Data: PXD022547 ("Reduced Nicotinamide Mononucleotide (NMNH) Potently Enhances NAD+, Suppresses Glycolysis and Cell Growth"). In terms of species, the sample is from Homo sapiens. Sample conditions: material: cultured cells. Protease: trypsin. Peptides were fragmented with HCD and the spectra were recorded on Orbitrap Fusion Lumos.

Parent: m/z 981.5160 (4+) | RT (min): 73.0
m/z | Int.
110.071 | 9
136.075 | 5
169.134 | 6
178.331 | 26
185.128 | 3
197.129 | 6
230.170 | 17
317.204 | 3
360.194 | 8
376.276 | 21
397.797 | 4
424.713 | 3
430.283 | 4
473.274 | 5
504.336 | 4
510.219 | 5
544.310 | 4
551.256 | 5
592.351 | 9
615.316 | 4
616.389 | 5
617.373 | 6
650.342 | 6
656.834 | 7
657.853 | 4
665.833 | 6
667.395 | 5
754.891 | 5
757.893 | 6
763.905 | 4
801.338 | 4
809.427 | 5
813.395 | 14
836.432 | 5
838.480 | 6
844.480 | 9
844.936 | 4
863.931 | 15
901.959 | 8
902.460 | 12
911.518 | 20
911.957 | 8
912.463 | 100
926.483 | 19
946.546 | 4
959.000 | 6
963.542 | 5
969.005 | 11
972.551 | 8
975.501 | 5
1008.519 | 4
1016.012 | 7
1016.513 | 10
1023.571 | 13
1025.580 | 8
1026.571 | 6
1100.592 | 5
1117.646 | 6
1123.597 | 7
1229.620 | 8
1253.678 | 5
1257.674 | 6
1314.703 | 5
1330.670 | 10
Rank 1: ATK(tmt)SPEEGAETPVYLALLPPDAEGPHGQFVSEK(tmt) [0.99]
Modifications: a TMT 6/10/11-plex tag on K3 and a TMT 6/10/11-plex tag on K33; Mass error: -1.5 ppm; Intensity explained: 60%; Cleavages seen: 16 of 32; Protein's organism: Homo sapiens
Fragment matches: Imm-H = 110.071, Imm-Y = 136.075, int PV-CO = 169.134, int LA = 185.128, int PV = 197.129, whole tag = 230.170, int PVY = 360.194, y(1) = 376.276, int PVYL = 473.274, int PPDAE = 510.219, int PVYLA = 544.310, y(3) = 592.351, b(10)^2 = 615.316, b(4) = 617.373, b(11)-H2O^2 = 656.834, y(10)^2 = 657.853, b(11)^2 = 665.833, b(13)-H2O^2 = 754.891, y(12)^2 = 757.893, b(13)^2 = 763.905, b(14)-H2O^2 = 836.432, y(5) = 838.480, y(14)^2 = 863.931, b(15)^2 = 901.959, b(15)^2+i = 902.460, y(15)^2 = 912.463, y(16)^2 = 969.005, y(7) = 1023.571, b(9) = 1100.592, b(10) = 1229.620, y(9) = 1257.674, y(10) = 1314.703, b(11) = 1330.670